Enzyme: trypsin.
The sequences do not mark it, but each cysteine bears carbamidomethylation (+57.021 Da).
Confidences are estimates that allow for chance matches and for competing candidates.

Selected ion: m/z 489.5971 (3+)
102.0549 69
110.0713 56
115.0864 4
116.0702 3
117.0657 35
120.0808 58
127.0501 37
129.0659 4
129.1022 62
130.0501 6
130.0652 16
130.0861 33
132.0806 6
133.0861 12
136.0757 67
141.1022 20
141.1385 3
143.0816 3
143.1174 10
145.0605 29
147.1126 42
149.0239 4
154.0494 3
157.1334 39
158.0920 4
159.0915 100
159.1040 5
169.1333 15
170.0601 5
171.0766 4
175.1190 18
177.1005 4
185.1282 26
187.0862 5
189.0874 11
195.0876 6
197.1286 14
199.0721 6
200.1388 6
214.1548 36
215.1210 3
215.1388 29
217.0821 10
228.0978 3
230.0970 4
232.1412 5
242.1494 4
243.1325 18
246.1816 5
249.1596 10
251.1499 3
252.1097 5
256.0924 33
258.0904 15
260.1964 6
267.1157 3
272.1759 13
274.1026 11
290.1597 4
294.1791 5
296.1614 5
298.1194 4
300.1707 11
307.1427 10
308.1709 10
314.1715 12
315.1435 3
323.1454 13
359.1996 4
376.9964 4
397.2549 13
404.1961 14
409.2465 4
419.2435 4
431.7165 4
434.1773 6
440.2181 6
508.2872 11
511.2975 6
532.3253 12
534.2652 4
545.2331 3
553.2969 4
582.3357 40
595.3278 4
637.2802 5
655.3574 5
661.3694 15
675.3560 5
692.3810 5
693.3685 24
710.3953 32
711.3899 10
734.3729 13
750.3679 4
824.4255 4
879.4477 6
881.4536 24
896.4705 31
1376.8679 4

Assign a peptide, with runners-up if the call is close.
GSELALWQANHIK
Reliability: very high

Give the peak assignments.
159.0915  immonium W
102.0549  immonium E
129.1022  y1-18
110.0713  immonium H
147.1126  y1
582.3357  y5
127.0501  b2-18
117.0657  a2
130.0861  y1-17
256.0924  b3-18
710.3953  y6
896.4705  y7
145.0605  b2
693.3685  y6-17
323.1454  internal ANH
397.2549  y3
314.1715  internal ELA
274.1026  b3
260.1964  y2
511.2975  y4
879.4477  y7-17
440.2181  b5-18
296.1614  internal ELA-18
553.2969  b6-18

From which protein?
Porphobilinogen deaminase (hemC, P56140, Helicobacter pylori), residues 10 to 22.

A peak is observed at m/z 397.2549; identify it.
m/z 397.2549, ion y3, the last 3 residues (HIK), charge 1+.